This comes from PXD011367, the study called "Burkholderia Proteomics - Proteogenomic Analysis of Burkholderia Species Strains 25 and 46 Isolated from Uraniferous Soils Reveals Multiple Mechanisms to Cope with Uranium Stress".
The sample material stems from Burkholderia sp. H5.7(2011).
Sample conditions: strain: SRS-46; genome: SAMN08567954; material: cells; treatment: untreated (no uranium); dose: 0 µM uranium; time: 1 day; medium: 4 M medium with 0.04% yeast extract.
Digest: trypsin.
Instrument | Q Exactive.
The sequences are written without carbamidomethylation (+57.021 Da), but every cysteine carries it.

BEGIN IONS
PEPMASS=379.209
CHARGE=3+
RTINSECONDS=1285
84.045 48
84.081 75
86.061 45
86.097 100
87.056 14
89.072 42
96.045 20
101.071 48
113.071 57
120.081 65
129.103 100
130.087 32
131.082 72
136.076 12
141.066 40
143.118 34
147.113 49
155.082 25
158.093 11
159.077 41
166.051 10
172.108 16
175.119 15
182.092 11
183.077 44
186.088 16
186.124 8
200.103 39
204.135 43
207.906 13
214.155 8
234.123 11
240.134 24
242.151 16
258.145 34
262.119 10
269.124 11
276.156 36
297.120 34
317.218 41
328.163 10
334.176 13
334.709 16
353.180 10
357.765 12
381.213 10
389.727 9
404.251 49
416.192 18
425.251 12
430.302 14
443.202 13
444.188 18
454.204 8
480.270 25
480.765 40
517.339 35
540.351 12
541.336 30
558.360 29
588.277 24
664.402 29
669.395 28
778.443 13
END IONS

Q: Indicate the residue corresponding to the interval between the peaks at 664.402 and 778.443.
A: Gap of 114.041 observed, consistent with residue mass 114.043 for asparagine (N).

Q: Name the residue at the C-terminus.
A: The residue is lysine (K).

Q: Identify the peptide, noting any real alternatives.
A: GTQANFIKEK
Estimated probability: 0.99
Competing matches: n/a

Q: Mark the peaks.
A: 86.097 -> imm L/I | 129.103 -> y1-18 | 84.081 -> imm K-17 | 131.082 -> a2 | 120.081 -> imm F | 404.251 -> y3 | 147.113 -> y1 | 84.045 -> imm E-18 | 101.071 -> imm Q | 159.077 -> b2 | 480.765 -> y8-17^2 | 141.066 -> b2-18 | 276.156 -> y2 | 517.339 -> y4 | 258.145 -> y2-18 | 130.087 -> y1-17 | 664.402 -> y5 | 480.270 -> y8-18^2 | 87.056 -> imm N | 778.443 -> y6 | 425.251 -> y7^2 | 269.124 -> b3-18 | 381.213 -> y6-17^2 | 389.727 -> y6^2 | 454.204 -> b5-18

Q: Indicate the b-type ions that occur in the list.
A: b2.

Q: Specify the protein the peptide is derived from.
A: Adenylate kinase (adk, A0AA88Z8J3, Burkholderia cepacia), residues 14 to 23; the same sequence is also encoded elsewhere (other genes: 1).

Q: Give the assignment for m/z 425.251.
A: That peak, m/z 425.251, is y7^2: the last 7 residues (ANFIKEK), charge 2+.

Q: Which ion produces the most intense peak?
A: m/z 86.097: imm L/I, the immonium ion of leucine or isoleucine.